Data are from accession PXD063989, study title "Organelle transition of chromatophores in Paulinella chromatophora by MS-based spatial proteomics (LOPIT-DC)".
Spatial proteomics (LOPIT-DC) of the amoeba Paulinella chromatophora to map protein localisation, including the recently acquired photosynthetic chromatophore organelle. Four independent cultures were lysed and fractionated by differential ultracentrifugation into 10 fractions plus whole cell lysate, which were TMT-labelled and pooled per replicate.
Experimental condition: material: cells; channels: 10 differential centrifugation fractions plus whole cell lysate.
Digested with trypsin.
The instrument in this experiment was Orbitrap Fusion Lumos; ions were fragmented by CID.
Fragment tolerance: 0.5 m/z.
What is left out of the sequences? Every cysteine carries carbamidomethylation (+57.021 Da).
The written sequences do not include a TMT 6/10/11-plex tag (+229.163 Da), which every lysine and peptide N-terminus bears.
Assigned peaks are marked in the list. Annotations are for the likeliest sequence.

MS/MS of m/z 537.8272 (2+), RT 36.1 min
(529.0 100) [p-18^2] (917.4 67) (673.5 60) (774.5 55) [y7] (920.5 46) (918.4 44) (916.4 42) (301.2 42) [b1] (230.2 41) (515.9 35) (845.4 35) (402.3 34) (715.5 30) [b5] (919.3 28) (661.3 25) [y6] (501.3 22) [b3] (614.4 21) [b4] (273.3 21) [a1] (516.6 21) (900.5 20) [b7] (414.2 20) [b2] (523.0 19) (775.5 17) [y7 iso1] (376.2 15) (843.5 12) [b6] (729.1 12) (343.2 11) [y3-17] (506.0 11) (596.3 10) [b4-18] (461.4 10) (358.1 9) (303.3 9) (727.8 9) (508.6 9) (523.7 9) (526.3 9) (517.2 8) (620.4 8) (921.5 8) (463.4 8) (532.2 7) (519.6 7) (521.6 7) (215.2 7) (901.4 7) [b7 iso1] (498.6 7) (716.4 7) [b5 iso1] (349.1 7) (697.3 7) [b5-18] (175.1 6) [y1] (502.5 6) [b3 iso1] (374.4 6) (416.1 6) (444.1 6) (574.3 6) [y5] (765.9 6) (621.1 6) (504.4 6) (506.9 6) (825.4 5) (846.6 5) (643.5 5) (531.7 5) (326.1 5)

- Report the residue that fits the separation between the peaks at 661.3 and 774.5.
  Taking the difference yields 113.2, in agreement with leucine or isoleucine (L/I), residue mass 113.1.

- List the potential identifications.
  ALSITQGR
P(correct): 0.99

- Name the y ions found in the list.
  y1, y5, y6 and y7.

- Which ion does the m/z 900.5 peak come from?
  Assignment for m/z 900.5: b7, i.e. the first 7 residues (ALSITQG), charge 1+.

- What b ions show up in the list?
  b1, b2, b3, b4, b5, b6 and b7.

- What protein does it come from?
  Photosystem I P700 chlorophyll a apoprotein A1 (psaA, B1X4X3), residues 733 to 740 (shared; other genes: 1).